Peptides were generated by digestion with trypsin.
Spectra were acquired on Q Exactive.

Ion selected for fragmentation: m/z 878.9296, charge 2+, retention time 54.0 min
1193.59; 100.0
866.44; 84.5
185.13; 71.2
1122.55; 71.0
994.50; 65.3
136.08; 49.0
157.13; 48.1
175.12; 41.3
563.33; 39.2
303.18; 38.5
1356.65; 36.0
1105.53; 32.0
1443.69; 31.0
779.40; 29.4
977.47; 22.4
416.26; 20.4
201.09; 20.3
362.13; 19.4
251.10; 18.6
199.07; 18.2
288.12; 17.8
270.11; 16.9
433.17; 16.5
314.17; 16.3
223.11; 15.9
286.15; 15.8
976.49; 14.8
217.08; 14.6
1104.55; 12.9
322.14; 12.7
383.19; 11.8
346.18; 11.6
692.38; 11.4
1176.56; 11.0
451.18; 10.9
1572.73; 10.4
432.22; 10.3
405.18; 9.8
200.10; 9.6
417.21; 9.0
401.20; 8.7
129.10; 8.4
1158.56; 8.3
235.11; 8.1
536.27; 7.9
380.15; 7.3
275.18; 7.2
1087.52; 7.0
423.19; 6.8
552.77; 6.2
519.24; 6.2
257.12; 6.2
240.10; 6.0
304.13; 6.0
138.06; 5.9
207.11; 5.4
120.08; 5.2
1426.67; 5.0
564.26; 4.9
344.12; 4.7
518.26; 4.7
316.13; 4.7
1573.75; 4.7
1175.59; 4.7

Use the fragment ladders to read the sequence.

Neutral precursor mass: 1755.845 Da, from m/z 878.9296 at charge 2+.

Beginning at water plus a proton (19.018), read the y ions from the C-terminus:
y1 175.12: +156.10 = R
y2 303.18: +128.06 = Q
y3 416.26: +113.08 = L/I
y4 563.33: +147.07 = F
y5 692.38: +129.05 = E
y6 779.40: +87.02 = S
y7 866.44: +87.04 = S
y8 994.50: +128.06 = Q
y9 1122.55: +128.05 = Q
y10 1193.59: +71.04 = A
y11 1356.65: +163.06 = Y
y12 1443.69: +87.04 = S
y13 1572.73: +129.04 = E
Difference between MH+ and the last y ion: 184.12 = possibly A + L/I (order not shown)

b ladder (N-terminus first), start = proton (1.007):
b2 185.13: +184.12 = possibly A + L/I (order not shown)
b3 314.17: +129.04 = E
b4 401.20: +87.03 = S

So far the sequence reads <gap 184.12>ESYAQQSSEFLQR, with masses in place of the unread parts. L stands for leucine or isoleucine, which have the same mass.

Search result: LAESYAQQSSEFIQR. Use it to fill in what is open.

184.12: LA, 184.121 by calculation
Total: 1755.843 Da calculated, 1755.845 Da from the precursor.

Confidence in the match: 99%
Interpreted peaks: 175.12 = y1; 303.18 = y2; 416.26 = y3; 563.33 = y4; 692.38 = y5; 779.40 = y6; 866.44 = y7; 994.50 = y8; 1122.55 = y9; 1193.59 = y10; 1356.65 = y11; 1443.69 = y12; 1572.73 = y13; 185.13 = b2; 314.17 = b3; 401.20 = b4; 286.15 = y2-NH3; 976.49 = y8-H2O; 977.47 = y8-NH3; 1104.55 = y9-H2O; 1105.53 = y9-NH3; 552.77 = y9-H2O++; 1175.59 = y10-H2O; 1176.56 = y10-NH3; 1426.67 = y12-NH3; 383.19 = b4-H2O; 157.13 = a2; 199.07 = int. ES-H2O; 200.10 = int. AQ; 201.09 = int. AE; 207.11 = int. YA-CO; 217.08 = int. ES; 223.11 = int. SY-CO; 235.11 = int. YA; 251.10 = int. SY; 257.12 = int. QQ; 270.11 = int. AES-H2O; 288.12 = int. AES; 304.13 = int. SYA-H2O; 322.14 = int. SYA; 362.13 = int. ESY-H2O; 380.15 = int. ESY; 451.18 = int. AESY; 518.26 = int. EFIQ; 120.08 = imm F; 136.08 = imm Y